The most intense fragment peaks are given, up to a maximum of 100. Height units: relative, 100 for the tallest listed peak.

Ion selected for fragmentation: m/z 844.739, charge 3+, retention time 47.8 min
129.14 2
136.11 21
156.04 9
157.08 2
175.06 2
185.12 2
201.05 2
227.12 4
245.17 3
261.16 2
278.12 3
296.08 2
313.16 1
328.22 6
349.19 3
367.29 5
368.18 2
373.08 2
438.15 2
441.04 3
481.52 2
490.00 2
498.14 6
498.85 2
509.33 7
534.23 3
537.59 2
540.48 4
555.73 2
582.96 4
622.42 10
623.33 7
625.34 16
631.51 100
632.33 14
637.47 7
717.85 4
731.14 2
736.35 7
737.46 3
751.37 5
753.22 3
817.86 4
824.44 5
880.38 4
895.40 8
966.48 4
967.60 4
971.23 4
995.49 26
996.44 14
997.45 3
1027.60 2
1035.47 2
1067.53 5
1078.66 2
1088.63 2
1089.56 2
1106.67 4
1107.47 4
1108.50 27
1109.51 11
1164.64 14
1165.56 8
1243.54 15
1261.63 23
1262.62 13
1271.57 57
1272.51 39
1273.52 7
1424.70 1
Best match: RSESYQEDIYPPTAAAQPSLTAH (confidence 0.99)
Modifications: none | Formula: C110H166N30O39 | Monoisotopic mass: 2531.1928 Da | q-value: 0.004 | Protein's organism: Mus musculus | Specificity: one end was not made by the enzyme
Matched peaks: a1+ at 129.14 | Imm-Y at 136.11 | y1+ at 156.04 | y3+ at 328.22 | b8++ at 498.14 | y11++ at 534.23 | y12++ at 582.96 | y13-H2O++ at 622.42 | y6+ at 625.34 | y13++ at 631.51 | y7-NH3+ at 736.35 | y7-NH3+ isotope at 737.46 | b6+ at 751.37 | y8+ at 824.44 | b7+ at 880.38 | y9+ at 895.40 | y10+ at 966.48 | b8+ at 995.49 | b8+ isotope at 996.44 | y11+ at 1067.53 | b9+ at 1108.50 | b9+ isotope at 1109.51 | y12+ at 1164.64 | y12+ isotope at 1165.56 | a10+ at 1243.54 | y13+ at 1261.63 | y13+ isotope at 1262.62 | b10+ at 1271.57 | b10+ isotope at 1272.51 | y14+ at 1424.70

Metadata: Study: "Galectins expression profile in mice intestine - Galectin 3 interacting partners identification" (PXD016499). The sample was prepared from Mus musculus. Sample details: strain: C57BL/6; material: jejunum enterocytes. The protease here was trypsin. The spectra were recorded with HCD fragmentation. The fragment scans are low resolution (about ±0.5 m/z).